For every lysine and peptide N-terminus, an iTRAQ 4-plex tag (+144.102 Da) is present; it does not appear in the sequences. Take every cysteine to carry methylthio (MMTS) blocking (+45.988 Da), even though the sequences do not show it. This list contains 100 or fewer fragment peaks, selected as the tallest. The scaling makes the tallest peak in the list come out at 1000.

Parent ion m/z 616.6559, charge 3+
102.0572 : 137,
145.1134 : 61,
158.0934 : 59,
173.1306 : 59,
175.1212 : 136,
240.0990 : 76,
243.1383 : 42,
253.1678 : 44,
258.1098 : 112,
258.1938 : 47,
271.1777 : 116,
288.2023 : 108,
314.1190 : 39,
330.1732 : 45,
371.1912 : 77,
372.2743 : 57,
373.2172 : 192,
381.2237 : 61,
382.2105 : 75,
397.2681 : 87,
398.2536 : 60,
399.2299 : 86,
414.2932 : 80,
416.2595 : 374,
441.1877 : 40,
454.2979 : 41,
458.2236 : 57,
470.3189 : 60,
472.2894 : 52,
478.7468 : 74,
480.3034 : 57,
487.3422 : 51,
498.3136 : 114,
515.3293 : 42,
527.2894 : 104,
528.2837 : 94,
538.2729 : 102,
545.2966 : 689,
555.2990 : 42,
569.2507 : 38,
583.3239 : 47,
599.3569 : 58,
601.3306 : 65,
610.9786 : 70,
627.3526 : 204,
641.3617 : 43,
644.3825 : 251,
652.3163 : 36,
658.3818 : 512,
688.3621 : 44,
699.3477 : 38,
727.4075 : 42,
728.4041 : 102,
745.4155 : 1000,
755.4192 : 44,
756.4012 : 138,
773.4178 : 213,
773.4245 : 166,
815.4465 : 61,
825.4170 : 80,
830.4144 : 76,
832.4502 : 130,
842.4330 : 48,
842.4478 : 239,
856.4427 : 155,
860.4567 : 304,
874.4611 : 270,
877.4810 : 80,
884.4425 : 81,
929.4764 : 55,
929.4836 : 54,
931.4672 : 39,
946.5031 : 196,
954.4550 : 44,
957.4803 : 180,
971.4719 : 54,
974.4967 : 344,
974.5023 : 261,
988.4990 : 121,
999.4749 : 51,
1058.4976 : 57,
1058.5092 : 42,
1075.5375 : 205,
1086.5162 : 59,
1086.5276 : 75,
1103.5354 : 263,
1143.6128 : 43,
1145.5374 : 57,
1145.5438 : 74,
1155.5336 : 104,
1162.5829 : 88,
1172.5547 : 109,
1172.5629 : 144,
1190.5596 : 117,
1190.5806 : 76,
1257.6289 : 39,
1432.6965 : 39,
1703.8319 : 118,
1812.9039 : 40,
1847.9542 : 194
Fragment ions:
  158.0934 y(1)-NH3
  175.1212 y(1)
  240.0990 int EQ-H2O
  258.1098 int EQ
  258.1938 b(1)
  271.1777 y(2)-NH3
  288.2023 y(2)
  371.1912 int LEQ
  373.2172 y(6)(2+)
  397.2681 b(2)-NH3
  399.2299 y(3)-NH3
  414.2932 b(2)
  416.2595 y(3)
  458.2236 int SLEQ
  478.7468 b(7)-H2O(2+)
  487.3422 a(3)
  498.3136 b(3)-NH3
  527.2894 y(4)-H2O
  528.2837 y(4)-NH3
  538.2729 y(9)(2+)
  545.2966 y(4)
  610.9786 precursor-NH3(3+)
  627.3526 b(4)-NH3
  641.3617 y(5)-NH3
  644.3825 b(4)
  658.3818 y(5)
  727.4075 y(6)-H2O
  728.4041 y(6)-NH3
  745.4155 y(6)
  755.4192 b(5)-H2O
  756.4012 b(5)-NH3
  773.4245 b(5)
  842.4478 b(6)-H2O
  856.4427 y(7)-H2O
  860.4567 b(6)
  874.4611 y(7)
  946.5031 a(7)
  957.4803 b(7)-NH3
  971.4719 y(8)-NH3
  974.5023 b(7)
  988.4990 y(8)
  1058.5092 y(9)-NH3
  1075.5375 y(9)
  1086.5162 b(8)-NH3
  1103.5354 b(8)
  1162.5829 a(9)
  1172.5629 b(9)-H2O
  1190.5806 b(9)
  1432.6965 b(11)
  1847.9542 precursor
Candidate sequences:
1) LRTEESNESLEQIR	0.99
Modified residues: only the fixed ones | Chemical formula: C73[13C]3H130N23[15N]O29 | Monoisotopic mass: 1846.9507 Da | Bond coverage: 12 of 13 | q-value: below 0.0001 | Organism: Acidithiobacillus ferrooxidans | Observed mass: 1846.946 Da

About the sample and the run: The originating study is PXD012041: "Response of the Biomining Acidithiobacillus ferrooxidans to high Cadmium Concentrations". This one is from Acidithiobacillus ferrooxidans ATCC 53993. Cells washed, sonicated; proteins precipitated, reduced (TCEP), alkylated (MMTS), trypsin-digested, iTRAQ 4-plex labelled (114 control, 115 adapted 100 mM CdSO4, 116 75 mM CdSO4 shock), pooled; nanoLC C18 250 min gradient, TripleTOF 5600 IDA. Sample details: strain: ATCC 53993; material: cells; itraq mix: control (114), adapted to 100 mM CdSO4 (115), 60 min shock in 75 mM CdSO4 (116). The protein sample was treated with trypsin for digestion. These spectra were measured on TripleTOF 5600.